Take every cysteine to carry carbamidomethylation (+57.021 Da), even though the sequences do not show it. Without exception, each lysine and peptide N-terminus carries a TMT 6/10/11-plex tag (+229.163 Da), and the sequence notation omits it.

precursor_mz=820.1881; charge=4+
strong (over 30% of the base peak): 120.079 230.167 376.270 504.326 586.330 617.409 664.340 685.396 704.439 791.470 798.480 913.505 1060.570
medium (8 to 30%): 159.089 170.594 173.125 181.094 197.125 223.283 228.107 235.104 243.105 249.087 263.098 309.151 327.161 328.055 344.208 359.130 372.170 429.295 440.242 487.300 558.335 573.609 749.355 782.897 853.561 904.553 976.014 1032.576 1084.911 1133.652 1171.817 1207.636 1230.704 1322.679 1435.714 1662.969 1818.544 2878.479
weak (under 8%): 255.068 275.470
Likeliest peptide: NLEVLN(deam)FFNNQIEELPTQISSLQK
Match confidence: almost certain, 99%
Elemental formula: C142[13C]8H239N33[15N]2O46
Monoisotopic mass: 3276.7648 Da
Error: -12.6 ppm
Cleavages seen: 16 of 23
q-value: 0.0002
From protein: Ras suppressor protein 1 (Rsu1, Q01730)
Residues: 64-87
Taxon: Mus musculus
Neutral mass: 3276.723 Da
Order not fixed by the main ion series: L2-E3, Q11-L15, T17-Q18
Peak assignments:
- Imm-F, 120.08
- tag ion, 230.17
- int(N(deam)F-CO), 235.10
- int(NQ), 243.11
- int(N(deam)F), 263.10
- int(PTQ-H2O), 309.15
- int(PTQ), 327.16
- b1, 344.21
- int(IEE), 372.17
- y1, 376.27
- a2, 429.30
- int(LPTQ), 440.24
- y2-NH3, 487.30
- y2, 504.33
- a3, 558.34
- b3, 586.33
- y3, 617.41
- b4, 685.40
- y4, 704.44
- y5, 791.47
- b5, 798.48
- y6, 904.55
- b6, 913.51
- a7, 1032.58
- b7, 1060.57
- y8, 1133.65
- b8, 1207.64
- y9, 1230.70
- b10, 1435.71

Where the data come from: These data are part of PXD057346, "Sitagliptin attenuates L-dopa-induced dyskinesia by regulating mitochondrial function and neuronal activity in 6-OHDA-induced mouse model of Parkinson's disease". The sample material stems from Mus musculus. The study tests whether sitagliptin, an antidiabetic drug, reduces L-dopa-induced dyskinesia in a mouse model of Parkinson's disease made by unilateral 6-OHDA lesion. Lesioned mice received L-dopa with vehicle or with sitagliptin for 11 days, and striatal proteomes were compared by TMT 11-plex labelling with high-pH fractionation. Protease for the digest: trypsin. Instrument and fragmentation method: Orbitrap Exploris 240, HCD.